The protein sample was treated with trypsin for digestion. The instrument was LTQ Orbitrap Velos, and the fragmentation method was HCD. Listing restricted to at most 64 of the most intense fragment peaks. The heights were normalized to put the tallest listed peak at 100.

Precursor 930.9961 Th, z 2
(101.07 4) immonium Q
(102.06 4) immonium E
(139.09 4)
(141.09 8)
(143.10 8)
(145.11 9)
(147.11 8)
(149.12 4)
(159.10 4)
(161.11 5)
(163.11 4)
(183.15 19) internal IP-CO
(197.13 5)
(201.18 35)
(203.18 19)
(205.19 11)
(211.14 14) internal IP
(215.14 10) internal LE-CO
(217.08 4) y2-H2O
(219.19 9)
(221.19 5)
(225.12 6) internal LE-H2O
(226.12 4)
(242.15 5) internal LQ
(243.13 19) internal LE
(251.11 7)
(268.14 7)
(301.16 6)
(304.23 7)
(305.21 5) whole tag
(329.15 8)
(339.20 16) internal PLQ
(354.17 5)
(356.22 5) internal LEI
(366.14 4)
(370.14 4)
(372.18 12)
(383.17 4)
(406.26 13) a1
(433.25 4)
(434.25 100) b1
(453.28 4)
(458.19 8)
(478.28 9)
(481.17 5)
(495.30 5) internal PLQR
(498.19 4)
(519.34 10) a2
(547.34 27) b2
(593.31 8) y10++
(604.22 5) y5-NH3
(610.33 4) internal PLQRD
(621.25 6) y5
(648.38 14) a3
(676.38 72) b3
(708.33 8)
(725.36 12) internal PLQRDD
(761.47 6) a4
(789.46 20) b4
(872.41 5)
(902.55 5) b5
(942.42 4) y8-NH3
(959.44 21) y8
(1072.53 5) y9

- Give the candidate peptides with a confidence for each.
  (+304.21)-ELEIIPLQRDDES (confidence 99%)

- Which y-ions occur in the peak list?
  y5, y8, y9 and y10.

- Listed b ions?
  b1, b2, b3, b4 and b5.

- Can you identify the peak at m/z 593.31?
  m/z 593.31 is labelled y10++, which refers to the last 10 residues (IIPLQRDDES), charge 2+.